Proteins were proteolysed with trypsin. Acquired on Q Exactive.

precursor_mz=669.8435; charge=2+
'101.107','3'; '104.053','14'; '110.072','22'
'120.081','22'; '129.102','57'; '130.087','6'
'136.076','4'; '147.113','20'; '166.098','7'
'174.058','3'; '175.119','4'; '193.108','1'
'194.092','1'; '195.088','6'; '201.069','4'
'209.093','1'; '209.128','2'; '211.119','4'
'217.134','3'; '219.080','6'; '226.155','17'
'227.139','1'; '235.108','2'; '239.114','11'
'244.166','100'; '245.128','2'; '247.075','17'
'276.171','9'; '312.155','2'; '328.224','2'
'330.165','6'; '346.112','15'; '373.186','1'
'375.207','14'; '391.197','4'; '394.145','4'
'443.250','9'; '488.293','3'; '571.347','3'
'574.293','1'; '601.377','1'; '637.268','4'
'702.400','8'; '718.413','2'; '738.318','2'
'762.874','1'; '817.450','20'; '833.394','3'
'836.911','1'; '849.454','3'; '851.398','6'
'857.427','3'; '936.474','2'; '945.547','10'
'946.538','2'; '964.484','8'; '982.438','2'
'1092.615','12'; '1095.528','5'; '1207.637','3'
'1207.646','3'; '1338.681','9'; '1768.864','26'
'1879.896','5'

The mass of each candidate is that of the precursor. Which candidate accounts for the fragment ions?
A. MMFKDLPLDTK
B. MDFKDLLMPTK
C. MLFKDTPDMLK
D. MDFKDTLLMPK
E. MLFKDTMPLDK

Answer: D
The b and y ions that match come to 2 for A, 8 for B, 3 for C, 16 for D and 3 for E.

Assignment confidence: 0.99
Peaks accounted for: 101.11 imm K; 104.05 imm M; 120.08 imm F; 129.10 y1-H2O; 130.09 y1-NH3; 147.11 y1; 219.08 a2; 226.16 y2-H2O; 227.14 y2-NH3; 244.17 y2; 247.08 b2; 276.17 internal FK; 312.16 internal DTL-H2O; 328.22 internal TLL; 330.17 internal DTL; 375.21 y3; 391.20 internal DFK; 394.15 b3; 443.25 internal DTLL; 488.29 y4; 601.38 y5; 637.27 b5; 738.32 b6; 817.45 y7; 833.39 b7-H2O; 851.40 b7; 945.55 y8; 964.48 b8; 1092.62 y9; 1095.53 b9; 1207.64 y10; 1338.68 p